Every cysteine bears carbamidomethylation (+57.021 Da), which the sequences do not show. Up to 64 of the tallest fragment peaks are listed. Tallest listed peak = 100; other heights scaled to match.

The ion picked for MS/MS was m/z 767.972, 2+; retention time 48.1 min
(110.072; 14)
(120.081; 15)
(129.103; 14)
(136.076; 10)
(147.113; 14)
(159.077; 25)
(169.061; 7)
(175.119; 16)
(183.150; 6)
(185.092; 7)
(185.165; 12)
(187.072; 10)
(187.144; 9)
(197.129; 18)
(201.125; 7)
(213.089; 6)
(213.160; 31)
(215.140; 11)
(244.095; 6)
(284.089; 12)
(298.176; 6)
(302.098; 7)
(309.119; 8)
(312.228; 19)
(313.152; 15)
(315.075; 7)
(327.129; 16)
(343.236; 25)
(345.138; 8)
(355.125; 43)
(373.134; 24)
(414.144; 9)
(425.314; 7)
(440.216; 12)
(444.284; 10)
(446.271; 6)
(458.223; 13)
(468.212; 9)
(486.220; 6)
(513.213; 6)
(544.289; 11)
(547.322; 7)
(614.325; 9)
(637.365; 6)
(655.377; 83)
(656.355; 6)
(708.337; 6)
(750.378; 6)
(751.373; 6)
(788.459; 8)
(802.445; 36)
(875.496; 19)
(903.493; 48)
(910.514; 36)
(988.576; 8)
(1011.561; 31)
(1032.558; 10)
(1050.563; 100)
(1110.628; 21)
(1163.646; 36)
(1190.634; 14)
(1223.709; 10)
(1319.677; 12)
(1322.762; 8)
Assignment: LVVLVTPQVSNPLR (0.90)
PTMs: none
Theoretical neutral mass: 1533.9243 Da
From protein: glycogenin glucosyltransferase (GYG2, A0AAA9T9L5)
Position in protein: 162-175
Observed mass: 1533.929 Da
Peaks accounted for:
(110.072; 14) [unassigned]
(120.081; 15) [unassigned]
(129.103; 14) [unassigned]
(136.076; 10) [unassigned]
(147.113; 14) [unassigned]
(159.077; 25) [unassigned]
(169.061; 7) [unassigned]
(175.119; 16) [y1]
(183.150; 6) [unassigned]
(185.092; 7) [unassigned]
(185.165; 12) [a2]
(187.072; 10) [unassigned]
(187.144; 9) [unassigned]
(197.129; 18) [unassigned]
(201.125; 7) [unassigned]
(213.089; 6) [unassigned]
(213.160; 31) [b2]
(215.140; 11) [unassigned]
(244.095; 6) [unassigned]
(284.089; 12) [unassigned]
(298.176; 6) [unassigned]
(302.098; 7) [unassigned]
(309.119; 8) [unassigned]
(312.228; 19) [b3]
(313.152; 15) [unassigned]
(315.075; 7) [unassigned]
(327.129; 16) [unassigned]
(343.236; 25) [unassigned]
(345.138; 8) [unassigned]
(355.125; 43) [unassigned]
(373.134; 24) [unassigned]
(414.144; 9) [unassigned]
(425.314; 7) [b4]
(440.216; 12) [unassigned]
(444.284; 10) [unassigned]
(446.271; 6) [unassigned]
(458.223; 13) [unassigned]
(468.212; 9) [unassigned]
(486.220; 6) [unassigned]
(513.213; 6) [unassigned]
(544.289; 11) [unassigned]
(547.322; 7) [unassigned]
(614.325; 9) [unassigned]
(637.365; 6) [unassigned]
(655.377; 83) [unassigned]
(656.355; 6) [unassigned]
(708.337; 6) [unassigned]
(750.378; 6) [unassigned]
(751.373; 6) [unassigned]
(788.459; 8) [unassigned]
(802.445; 36) [unassigned]
(875.496; 19) [unassigned]
(903.493; 48) [unassigned]
(910.514; 36) [y8]
(988.576; 8) [unassigned]
(1011.561; 31) [y9]
(1032.558; 10) [unassigned]
(1050.563; 100) [unassigned]
(1110.628; 21) [y10]
(1163.646; 36) [unassigned]
(1190.634; 14) [unassigned]
(1223.709; 10) [y11]
(1319.677; 12) [unassigned]
(1322.762; 8) [unassigned]

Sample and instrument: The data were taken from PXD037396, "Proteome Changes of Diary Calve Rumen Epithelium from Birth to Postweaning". Species: Bos taurus. Sample conditions: strain: Holstein; material: rumen epithelium. Proteins were digested with trypsin. Fragmentation: HCD; instrument: Q Exactive HF.